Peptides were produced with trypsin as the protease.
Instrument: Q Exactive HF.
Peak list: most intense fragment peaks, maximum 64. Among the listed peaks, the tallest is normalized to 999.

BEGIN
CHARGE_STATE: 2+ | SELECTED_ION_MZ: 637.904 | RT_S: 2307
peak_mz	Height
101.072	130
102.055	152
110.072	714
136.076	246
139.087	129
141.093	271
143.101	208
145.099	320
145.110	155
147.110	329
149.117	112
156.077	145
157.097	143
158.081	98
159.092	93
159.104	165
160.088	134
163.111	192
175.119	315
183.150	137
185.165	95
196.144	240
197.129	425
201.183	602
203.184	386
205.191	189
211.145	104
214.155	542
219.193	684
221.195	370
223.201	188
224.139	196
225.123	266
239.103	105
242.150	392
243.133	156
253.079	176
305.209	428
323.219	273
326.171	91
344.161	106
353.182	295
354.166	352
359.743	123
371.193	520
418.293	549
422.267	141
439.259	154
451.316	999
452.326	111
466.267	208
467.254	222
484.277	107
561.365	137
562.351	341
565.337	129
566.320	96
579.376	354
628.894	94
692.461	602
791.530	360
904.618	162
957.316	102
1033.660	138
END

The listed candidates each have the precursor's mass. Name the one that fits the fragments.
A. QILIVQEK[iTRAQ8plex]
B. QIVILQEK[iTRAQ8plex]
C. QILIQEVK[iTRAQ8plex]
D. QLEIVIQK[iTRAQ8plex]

Option D, QLEIVIQK[iTRAQ8plex]. How many b and y ions match? 3 for A, 3 for B, 3 for C and 9 for D.

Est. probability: 99%
Identified fragments: 451.316 is y1; 692.461 is y3; 214.155 is a2; 371.193 is b3; 242.150 is b2; 791.530 is y4; 579.376 is y2; 354.166 is b3-NH3; 562.351 is y2-NH3; 353.182 is b3-H2O; 225.123 is b2-NH3; 467.254 is b4-NH3; 466.267 is b4-H2O; 224.139 is b2-H2O; 904.618 is y5; 102.055 is imm. E; 1033.660 is y6; 561.365 is y2-H2O; 101.072 is a1; 565.337 is b5-H2O; 484.277 is b4; 566.320 is b5-NH3; 628.894 is prec-H2O^2